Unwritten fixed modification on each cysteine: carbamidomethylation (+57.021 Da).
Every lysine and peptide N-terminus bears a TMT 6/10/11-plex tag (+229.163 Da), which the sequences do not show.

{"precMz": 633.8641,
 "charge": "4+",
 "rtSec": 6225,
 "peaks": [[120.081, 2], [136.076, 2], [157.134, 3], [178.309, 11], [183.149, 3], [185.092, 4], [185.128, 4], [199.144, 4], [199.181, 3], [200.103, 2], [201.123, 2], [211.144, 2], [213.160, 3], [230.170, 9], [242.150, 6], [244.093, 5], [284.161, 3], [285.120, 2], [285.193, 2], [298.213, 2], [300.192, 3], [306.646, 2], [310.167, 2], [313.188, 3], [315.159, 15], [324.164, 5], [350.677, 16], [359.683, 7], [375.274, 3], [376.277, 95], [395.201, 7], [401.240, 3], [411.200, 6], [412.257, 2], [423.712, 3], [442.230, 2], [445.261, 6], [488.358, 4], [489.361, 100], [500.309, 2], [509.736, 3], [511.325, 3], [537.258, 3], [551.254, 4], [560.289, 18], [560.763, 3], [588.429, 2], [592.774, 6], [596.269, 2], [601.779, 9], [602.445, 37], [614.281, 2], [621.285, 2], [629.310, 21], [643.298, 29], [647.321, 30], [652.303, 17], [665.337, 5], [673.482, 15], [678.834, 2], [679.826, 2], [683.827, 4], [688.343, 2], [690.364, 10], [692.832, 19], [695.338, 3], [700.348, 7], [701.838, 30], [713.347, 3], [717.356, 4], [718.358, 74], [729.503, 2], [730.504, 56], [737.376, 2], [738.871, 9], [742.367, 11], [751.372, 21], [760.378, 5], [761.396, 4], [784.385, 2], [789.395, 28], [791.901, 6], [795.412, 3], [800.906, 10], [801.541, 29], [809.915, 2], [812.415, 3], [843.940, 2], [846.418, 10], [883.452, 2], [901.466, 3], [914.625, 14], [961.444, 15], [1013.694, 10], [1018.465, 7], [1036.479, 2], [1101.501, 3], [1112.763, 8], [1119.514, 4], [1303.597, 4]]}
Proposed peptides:
* SQDSAAGDGTTTVVVIAGALLK - 99%
Modifications: only the fixed ones
Formula: C104[13C]8H192N26[15N]2O37
Monoisotopic mass: 2531.4212 Da
Explained intensity: 65%
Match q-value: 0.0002
Peaks accounted for:
  157.134 internal-IA-CO
  185.128 internal-IA
  199.144 internal-VV
  200.103 internal-AAG
  201.123 internal-TV
  213.160 internal-VI
  230.170 cleaved tag
  242.150 internal-IAG
  244.093 internal-QD
  298.213 internal-VVV
  300.192 internal-TVV
  313.188 internal-IAGA
  376.277 y1
  401.240 internal-TTVV
  445.261 b2
  489.361 y2
  560.289 b3
  602.445 y3
  629.310 b4-H2O
  647.321 b4
  673.482 y4
  690.364 a5
  700.348 b5-H2O
  718.358 b5
  730.504 y5
  761.396 a6
  789.395 b6
  801.541 y6
  846.418 b7
  914.625 y7
  961.444 b8
  1013.694 y8
  1018.465 b9
  1101.501 b10-H2O
  1112.763 y9
  1119.514 b10
  1303.597 b12-H2O

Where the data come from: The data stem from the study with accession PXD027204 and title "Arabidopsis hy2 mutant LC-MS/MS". Source organism: Arabidopsis thaliana. Digestion: trypsin. Instrument = Orbitrap Fusion Lumos; fragmentation = HCD.